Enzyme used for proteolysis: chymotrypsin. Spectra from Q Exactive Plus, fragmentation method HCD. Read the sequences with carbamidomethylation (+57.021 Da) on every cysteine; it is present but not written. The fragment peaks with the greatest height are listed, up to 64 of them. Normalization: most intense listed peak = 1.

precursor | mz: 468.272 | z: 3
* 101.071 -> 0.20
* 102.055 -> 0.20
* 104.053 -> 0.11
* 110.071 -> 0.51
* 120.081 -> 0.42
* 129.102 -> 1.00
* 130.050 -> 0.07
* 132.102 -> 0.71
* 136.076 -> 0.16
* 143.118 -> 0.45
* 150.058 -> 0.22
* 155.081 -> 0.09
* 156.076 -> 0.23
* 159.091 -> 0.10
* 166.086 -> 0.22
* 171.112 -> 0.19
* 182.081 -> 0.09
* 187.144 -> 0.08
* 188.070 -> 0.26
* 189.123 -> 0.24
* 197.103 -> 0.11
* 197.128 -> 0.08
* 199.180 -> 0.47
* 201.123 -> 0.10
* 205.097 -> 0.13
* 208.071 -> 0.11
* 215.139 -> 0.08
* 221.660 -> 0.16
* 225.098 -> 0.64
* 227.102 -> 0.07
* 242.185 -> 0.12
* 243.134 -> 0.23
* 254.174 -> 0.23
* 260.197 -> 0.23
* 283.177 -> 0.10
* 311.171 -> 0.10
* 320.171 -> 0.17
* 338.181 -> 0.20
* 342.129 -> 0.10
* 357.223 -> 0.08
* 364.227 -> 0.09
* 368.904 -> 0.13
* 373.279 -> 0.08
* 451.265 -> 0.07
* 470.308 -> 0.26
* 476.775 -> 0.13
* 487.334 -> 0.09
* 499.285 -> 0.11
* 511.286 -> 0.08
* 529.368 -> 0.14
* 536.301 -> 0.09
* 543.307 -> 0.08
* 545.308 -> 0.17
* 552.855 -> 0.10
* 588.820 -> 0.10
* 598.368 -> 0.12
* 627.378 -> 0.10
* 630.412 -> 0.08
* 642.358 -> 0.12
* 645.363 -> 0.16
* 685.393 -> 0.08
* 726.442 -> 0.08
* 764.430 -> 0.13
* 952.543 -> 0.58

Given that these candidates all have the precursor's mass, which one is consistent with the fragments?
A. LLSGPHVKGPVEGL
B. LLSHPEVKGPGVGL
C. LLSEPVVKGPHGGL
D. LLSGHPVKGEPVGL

Chosen: B (LLSHPEVKGPGVGL).

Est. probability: 0.99
Peaks accounted for: 132.10 [y1]; 189.12 [y2]; 499.29 [y6]; 627.38 [y7]; 726.44 [y8]; 952.54 [y10]; 476.78 [y10²⁺]; 545.31 [y11²⁺]; 588.82 [y12²⁺]; 645.36 [y13²⁺]; 451.27 [b4]; 171.11 [y2-H2O]; 536.30 [y11-H2O²⁺]; 199.18 [a2]; 283.18 [internal KGP]; 311.17 [internal GPGV]; 320.17 [internal LSH-H2O]; 338.18 [internal LSH]; 511.29 [internal PEVKG]; 102.06 [imm E]; 110.07 [imm H]